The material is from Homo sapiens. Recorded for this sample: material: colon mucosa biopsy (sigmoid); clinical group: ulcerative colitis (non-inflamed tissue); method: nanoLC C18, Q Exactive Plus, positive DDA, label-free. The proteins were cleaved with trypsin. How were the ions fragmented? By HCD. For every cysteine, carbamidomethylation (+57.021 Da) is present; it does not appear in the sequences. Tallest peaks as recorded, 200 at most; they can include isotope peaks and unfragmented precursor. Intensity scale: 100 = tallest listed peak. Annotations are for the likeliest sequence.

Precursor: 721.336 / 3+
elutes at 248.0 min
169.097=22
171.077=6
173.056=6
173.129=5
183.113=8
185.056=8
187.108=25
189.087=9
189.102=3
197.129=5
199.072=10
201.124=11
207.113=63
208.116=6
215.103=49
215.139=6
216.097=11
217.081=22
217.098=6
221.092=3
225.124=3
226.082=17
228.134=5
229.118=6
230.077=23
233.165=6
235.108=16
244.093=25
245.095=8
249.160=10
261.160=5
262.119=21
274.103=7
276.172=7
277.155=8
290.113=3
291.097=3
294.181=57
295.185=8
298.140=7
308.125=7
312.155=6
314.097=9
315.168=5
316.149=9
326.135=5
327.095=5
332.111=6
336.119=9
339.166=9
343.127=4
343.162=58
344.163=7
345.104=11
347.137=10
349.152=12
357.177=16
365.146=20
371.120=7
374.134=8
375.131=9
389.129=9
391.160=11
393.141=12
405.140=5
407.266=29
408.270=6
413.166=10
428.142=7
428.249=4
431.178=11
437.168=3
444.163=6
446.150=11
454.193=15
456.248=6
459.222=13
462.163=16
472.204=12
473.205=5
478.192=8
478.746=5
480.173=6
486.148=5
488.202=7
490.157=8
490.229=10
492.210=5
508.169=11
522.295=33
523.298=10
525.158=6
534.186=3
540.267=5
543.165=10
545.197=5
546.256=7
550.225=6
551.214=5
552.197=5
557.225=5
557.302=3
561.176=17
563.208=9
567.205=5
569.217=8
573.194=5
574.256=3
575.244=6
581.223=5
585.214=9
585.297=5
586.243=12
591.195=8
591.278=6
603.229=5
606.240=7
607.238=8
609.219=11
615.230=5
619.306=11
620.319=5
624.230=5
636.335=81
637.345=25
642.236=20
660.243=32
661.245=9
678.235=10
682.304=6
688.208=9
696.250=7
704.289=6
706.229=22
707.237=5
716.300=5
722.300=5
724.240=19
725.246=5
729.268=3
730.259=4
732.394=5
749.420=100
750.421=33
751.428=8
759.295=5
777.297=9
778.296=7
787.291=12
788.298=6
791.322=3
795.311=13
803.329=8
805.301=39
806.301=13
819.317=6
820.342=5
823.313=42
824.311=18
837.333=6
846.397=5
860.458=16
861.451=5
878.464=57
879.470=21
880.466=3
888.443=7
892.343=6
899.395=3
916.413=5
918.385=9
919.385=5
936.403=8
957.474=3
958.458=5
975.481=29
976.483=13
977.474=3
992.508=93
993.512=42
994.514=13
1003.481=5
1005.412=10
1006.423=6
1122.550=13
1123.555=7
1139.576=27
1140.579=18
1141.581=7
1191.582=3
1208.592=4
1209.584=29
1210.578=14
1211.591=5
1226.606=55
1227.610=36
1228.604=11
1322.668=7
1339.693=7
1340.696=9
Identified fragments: 294.181 is y2, 407.266 is y3, 522.295 is y4, 636.335 is y5, 749.420 is y6, 878.464 is y7, 992.508 is y8, 1139.576 is y9, 1226.606 is y10, 1339.693 is y11, 215.103 is b2, 316.149 is b3, 431.178 is b4, 488.202 is b5, 603.229 is b6, 660.243 is b7, 823.313 is b8, 936.403 is b9, 276.172 is y2-H2O, 277.155 is y2-NH3, 619.306 is y5-NH3, 732.394 is y6-NH3, 860.458 is y7-H2O, 975.481 is y8-NH3, 1122.550 is y9-NH3, 1208.592 is y10-H2O, 1209.584 is y10-NH3, 1322.668 is y11-NH3, 298.140 is b3-H2O, 413.166 is b4-H2O, 585.214 is b6-H2O, 642.236 is b7-H2O, 805.301 is b8-H2O, 918.385 is b9-H2O, 1005.412 is b10-H2O, 187.108 is a2, 173.056 is internal DG, 173.129 is internal IS-CO, 183.113 is internal IS-H2O, 189.087 is internal DT-CO, 199.072 is internal DT-H2O, 201.124 is internal IS, 207.113 is internal SF-CO, 216.097 is internal NE-CO, 217.081 is internal DT, 217.098 is internal SF-H2O, 221.092 is internal GY, 226.082 is internal NE-H2O, 228.134 is internal LN, 229.118 is internal DL, 230.077 is internal ND, 233.165 is internal LF-CO, 235.108 is internal SF, 244.093 is internal NE, 261.160 is internal LF, 262.119 is internal FN, 274.103 is internal TDG, 314.097 is internal DTD-H2O, 332.111 is internal DTD, 336.119 is internal N[Deamidated]GY, 339.166 is internal NEL-H2O, 343.162 is internal LND, 345.104 is internal DGN[Deamidated]G, 349.152 is internal SFN, 357.177 is internal NEL, 389.129 is internal DTDG, 391.160 is internal FNE, 393.141 is internal GN[Deamidated]GY, 456.248 is internal LNDL, 472.204 is internal ELND, 478.192 is internal SFNE, 490.229 is internal NDLF, 208.116 is internal SF-CO isotope, 245.095 is internal NE isotope, 295.185 is y2 isotope, 344.163 is internal LND isotope, 408.270 is y3 isotope, 473.205 is internal ELND isotope, 523.298 is y4 isotope, 661.245 is b7 isotope, 750.421 is y6 isotope, 751.428 is y6 2nd isotope, 806.301 is b8-H2O isotope, 824.311 is b8 isotope, 879.470 is y7 isotope, 880.466 is y7 2nd isotope, 919.385 is b9-H2O isotope, 976.483 is y8-NH3 isotope, 993.512 is y8 isotope, 994.514 is y8 2nd isotope, 1006.423 is b10-H2O isotope, 1123.555 is y9-NH3 isotope, 1140.579 is y9 isotope, 1141.581 is y9 2nd isotope, 1210.578 is y10-NH3 isotope, 1211.591 is y10-NH3 2nd isotope, 1227.610 is y10 isotope, 1228.604 is y10 2nd isotope, 1340.696 is y11 isotope
What it could be: {"VDTDGN[Deamidated]GYISFNELNDLFK": "99%"}
Formula: C96H140N22O35; Calculated monoisotopic mass: 2160.9851 Da; Share of listed intensity explained: 71%; Bond coverage: 16 of 18; Source protein: Plastin-2 (LCP1, P13796); Residues: 21-39; Organism: Homo sapiens; Observed mass: 2160.986 Da; Residues whose order the peaks leave open: V1-D2, F18-K19